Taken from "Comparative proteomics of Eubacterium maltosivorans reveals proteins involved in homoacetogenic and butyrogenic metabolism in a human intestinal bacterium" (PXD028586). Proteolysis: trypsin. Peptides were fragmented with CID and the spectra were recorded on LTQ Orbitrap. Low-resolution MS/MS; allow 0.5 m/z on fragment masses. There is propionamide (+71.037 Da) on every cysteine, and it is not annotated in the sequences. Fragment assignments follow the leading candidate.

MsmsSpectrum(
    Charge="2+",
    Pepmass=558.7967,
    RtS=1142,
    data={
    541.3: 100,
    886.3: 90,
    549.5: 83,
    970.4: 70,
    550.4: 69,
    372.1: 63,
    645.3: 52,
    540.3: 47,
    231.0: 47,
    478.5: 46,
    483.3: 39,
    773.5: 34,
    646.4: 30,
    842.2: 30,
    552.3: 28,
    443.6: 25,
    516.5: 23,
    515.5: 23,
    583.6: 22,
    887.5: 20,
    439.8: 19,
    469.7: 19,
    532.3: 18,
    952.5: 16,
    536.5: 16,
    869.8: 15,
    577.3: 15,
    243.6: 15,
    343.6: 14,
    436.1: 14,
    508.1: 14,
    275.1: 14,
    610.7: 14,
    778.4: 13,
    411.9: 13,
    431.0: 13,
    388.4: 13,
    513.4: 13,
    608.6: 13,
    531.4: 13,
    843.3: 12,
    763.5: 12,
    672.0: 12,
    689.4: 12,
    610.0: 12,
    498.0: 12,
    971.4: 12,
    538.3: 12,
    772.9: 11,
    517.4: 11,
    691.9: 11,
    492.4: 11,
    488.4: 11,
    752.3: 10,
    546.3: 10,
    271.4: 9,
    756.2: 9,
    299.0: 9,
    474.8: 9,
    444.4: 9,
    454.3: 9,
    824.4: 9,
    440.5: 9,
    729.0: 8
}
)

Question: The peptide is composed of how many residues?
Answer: Its length is 9 residues.

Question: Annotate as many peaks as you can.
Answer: y2 = 275.1; y3 = 388.4; y5 = 645.3; y6 = 773.5; y7 = 886.3; b2 = 231.0; b7 = 842.2; b8 = 970.4; b7-H2O = 824.4; b8-H2O = 952.5; precursor-H2O(2+) = 549.5; b7 M+1 = 843.3; b8 M+1 = 971.4

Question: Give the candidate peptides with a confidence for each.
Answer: TELQEQIQK (0.99)

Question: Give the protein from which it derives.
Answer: Ribonuclease 3 (rnc, A0A4P9CCY4), residues 154 to 162.